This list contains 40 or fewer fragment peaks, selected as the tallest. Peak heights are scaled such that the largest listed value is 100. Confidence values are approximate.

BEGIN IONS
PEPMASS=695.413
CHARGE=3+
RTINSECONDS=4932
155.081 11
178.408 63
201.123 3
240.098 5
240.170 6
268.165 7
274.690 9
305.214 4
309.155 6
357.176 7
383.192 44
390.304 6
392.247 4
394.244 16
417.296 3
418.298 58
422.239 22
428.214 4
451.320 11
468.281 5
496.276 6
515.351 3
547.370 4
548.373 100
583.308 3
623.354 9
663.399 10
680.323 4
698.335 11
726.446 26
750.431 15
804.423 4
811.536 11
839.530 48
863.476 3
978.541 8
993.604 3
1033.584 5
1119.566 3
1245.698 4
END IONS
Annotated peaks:
451.320 → y1 +K(tmtpro)
548.373 → y2 +P
274.690 → y2^2
663.399 → y3 +D
750.431 → y4 +S
978.541 → y6 +DL
1245.698 → y9 +PGI
623.354 → y9^2
418.298 → b1 +(tmtpro)-L
515.351 → b2 +P
726.446 → b5 +PGG
839.530 → b6 +I
993.604 → b8 +PG
390.304 → a1
811.536 → a6
155.081 → PG internal
201.123 → LS internal
268.165 → GIP internal
309.155 → PPGG internal
383.192 → PGID internal
422.239 → PPGGI internal
496.276 → PGIDL internal
583.308 → PGIDLS internal
305.214 → tag ion
Candidate peptides:
1. (tmtpro)-LPPGGIPGIDLSDPK(tmtpro)	0.50
2. (tmtpro)-LPPGGLPGIDLSDPK(tmtpro)	0.50
Observed mass: 2083.217 Da

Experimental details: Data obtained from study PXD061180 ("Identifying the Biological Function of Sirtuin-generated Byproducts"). Sample: Homo sapiens. Experimental condition: strain: HCT116; material: cell lysate; extract: soluble fraction after 48-58 °C heat gradient; multiplexed treatments: water control, O-acetyl-ADP-ribose, ADP-ribose, nicotinamide, NAD, AMP (1 mM each). Proteins were cut into peptides with trypsin. Spectra from Orbitrap Fusion Lumos, fragmentation method HCD.